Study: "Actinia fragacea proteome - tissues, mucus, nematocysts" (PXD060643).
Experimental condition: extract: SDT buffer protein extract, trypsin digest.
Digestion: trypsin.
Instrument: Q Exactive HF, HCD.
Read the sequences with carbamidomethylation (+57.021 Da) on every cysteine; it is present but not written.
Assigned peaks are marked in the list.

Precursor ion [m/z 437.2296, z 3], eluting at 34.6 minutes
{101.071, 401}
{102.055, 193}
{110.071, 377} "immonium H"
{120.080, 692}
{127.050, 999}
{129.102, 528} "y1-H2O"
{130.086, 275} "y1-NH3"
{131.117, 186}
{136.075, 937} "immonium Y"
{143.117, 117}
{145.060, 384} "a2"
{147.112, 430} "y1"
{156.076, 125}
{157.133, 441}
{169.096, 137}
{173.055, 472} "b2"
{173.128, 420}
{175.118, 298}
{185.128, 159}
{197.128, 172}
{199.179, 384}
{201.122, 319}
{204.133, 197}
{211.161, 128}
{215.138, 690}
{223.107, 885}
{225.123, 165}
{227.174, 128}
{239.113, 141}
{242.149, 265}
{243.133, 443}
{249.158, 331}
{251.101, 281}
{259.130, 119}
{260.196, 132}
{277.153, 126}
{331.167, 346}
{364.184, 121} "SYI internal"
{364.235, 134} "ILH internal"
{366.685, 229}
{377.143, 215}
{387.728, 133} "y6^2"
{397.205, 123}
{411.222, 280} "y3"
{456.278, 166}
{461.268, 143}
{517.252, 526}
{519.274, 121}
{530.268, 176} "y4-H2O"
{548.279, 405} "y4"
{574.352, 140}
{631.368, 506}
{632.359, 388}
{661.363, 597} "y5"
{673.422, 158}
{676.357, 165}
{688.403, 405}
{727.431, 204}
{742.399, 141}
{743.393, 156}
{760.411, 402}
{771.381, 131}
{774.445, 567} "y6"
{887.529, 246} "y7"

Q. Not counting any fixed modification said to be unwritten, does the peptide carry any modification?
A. No reportable modification.

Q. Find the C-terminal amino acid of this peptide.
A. Lysine, written K.

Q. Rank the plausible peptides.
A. GDSYIILHTYK (99%)

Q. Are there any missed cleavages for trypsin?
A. Zero missed sites.